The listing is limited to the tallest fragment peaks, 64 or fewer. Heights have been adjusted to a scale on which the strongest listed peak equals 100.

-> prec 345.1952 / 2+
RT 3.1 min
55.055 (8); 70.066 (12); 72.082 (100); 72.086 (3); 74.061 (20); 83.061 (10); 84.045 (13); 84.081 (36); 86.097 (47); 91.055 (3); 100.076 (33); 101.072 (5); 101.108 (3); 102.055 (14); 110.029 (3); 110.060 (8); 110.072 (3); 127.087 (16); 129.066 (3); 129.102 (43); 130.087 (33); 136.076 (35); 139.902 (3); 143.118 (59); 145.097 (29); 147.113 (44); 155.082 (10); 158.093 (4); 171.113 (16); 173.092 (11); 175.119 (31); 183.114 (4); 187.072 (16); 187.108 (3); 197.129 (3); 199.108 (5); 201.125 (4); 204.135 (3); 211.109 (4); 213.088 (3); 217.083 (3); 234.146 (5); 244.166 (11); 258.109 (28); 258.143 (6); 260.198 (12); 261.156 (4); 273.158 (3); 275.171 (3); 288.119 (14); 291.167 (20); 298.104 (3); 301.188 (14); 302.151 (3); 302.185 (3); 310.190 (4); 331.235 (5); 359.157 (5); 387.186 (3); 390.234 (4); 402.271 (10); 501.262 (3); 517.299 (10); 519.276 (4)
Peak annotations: y1 at 147.11, y2 at 260.20, y3 at 331.24, y4 at 402.27, y5 at 517.30, b2 at 173.09, b3 at 288.12, b4 at 359.16, y1-H2O at 129.10, y1-NH3 at 130.09, b2-H2O at 155.08, a2 at 145.10, DAA internal at 258.11, imm(T) at 74.06, imm(K-NH3) at 84.08, imm(L/I) at 86.10, imm(K) at 101.11
First choice: ATDAAIK - 95%
PTMs: none; Molecular formula: C29H52N8O11; Calculated mass: 688.3756 Da; Backbone bonds with an ion: 5 of 6; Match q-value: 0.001; Observed mass: 688.376 Da

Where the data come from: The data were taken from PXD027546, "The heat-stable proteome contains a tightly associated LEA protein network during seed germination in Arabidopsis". organism=Arabidopsis thaliana. Sample details: strain: Col-0; genotype: wild type; extract: heat-stable protein fraction. Peptides were produced with trypsin as the protease. Fragmentation by HCD; spectra measured on Q Exactive HF.